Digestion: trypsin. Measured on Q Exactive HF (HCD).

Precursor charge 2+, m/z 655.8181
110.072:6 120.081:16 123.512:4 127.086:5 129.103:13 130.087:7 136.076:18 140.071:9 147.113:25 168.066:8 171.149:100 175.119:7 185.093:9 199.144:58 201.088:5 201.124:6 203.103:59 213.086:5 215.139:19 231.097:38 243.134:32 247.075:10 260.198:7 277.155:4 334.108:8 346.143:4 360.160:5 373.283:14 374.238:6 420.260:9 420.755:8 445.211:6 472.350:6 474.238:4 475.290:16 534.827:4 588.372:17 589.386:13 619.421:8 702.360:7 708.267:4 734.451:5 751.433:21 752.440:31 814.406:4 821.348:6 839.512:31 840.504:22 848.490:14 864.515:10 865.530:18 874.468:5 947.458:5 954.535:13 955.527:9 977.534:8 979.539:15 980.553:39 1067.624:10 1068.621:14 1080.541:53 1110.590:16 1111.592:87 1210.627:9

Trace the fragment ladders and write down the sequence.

Precursor: m/z 655.8181; charge: 2+; neutral mass: 1309.622 Da.

y series, C-terminal end first, starting from the mass of water plus a proton (19.018):
y1 147.113: +128.095 = K
y2 260.198: +113.085 = L/I
y3 373.283: +113.085 = L/I
y4 472.350: +99.067 = V
y5 619.421: +147.071 = F
y6 734.451: +115.030 = D
y7 848.490: +114.039 = N
y8 977.534: +129.044 = E
y9 1080.541: +103.007 = C
Spacing between the final y ion and MH+: 230.09 = possibly E + T

b ions, from the N-terminus, starting at a proton (1.007):
b2 231.097: +230.090 = possibly E + T, or M + V
b3 334.108: +103.011 = C

Putting the steps together: <230.090>CENDFVLLK. This is not a full sequence. Mass does not tell L from I, so L stands for either.

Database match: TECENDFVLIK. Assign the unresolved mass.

TE accounts for the 230.090 gap (calc. 230.090).
Whole peptide: calculated 1309.622 Da, measured 1309.622.

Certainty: very strong
Peak annotations: 203.103: a_2, 1080.541: y_9, 231.097: b_2, 147.113: y_1, 120.081: Imm-F, 373.283: y_3, 848.490: y_7, 129.103: y_1-H2O, 977.534: y_8, 619.421: y_5, 334.108: b_3, 260.198: y_2, 130.087: y_1-NH3, 472.350: y_4, 734.451: y_6, 213.086: b_2-H2O